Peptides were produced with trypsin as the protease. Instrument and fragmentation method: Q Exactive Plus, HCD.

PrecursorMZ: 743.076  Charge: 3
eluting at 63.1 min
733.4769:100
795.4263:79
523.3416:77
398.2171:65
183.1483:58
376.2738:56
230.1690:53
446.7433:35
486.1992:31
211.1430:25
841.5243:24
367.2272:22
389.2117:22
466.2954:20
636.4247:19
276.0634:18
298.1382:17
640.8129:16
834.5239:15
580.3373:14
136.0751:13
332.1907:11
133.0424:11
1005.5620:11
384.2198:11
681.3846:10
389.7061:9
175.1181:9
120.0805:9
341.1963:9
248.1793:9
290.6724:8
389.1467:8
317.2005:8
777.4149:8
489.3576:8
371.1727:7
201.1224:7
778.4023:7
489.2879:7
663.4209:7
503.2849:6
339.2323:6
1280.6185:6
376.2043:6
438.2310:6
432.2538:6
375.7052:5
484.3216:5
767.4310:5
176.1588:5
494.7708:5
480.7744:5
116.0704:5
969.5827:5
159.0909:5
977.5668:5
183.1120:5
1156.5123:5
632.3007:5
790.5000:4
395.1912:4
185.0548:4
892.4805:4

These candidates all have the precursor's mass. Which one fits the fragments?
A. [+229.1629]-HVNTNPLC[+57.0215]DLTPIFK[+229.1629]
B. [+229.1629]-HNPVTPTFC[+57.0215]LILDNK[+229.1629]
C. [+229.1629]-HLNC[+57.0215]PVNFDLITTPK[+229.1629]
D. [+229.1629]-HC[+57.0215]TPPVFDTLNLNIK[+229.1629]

Option: A; peptide: [+229.1629]-HVNTNPLC[+57.0215]DLTPIFK[+229.1629].

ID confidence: 99%
Labelled peaks: 376.2738 (y(1) +K[+229.1629]) | 523.3416 (y(2) +F) | 636.4247 (y(3) +I) | 733.4769 (y(4) +P) | 834.5239 (y(5) +T) | 367.2272 (b(1) +[+229.1629]-H) | 466.2954 (b(2) +V) | 580.3373 (b(3) +N) | 290.6724 (b(3)++) | 681.3846 (b(4) +T) | 341.1963 (b(4)++) | 795.4263 (b(5) +N) | 398.2171 (b(5)++) | 892.4805 (b(6) +P) | 446.7433 (b(6)++) | 1005.5620 (b(7) +L) | 503.2849 (b(7)++) | 1280.6185 (b(9) +C[+57.0215]D) | 640.8129 (b(9)++) | 332.1907 (b(4)-H2O++) | 777.4149 (b(5)-H2O) | 778.4023 (b(5)-NH3) | 389.2117 (b(5)-H2O++) | 389.7061 (b(5)-NH3++) | 438.2310 (b(6)-NH3++) | 494.7708 (b(7)-NH3++) | 632.3007 (b(9)-NH3++) | 339.2323 (a(1)) | 767.4310 (a(5)) | 977.5668 (a(7)) | 183.1483 (int(PL-CO)) | 211.1430 (int(PL)) | 276.0634 (int(C[+57.0215]D)) | 371.1727 (int(PLC[+57.0215])) | 389.1467 (int(LC[+57.0215]D)) | 486.1992 (int(PLC[+57.0215]D)) | 120.0805 (immonium F) | 133.0424 (immonium C(cam)) | 230.1690 (cleaved tag)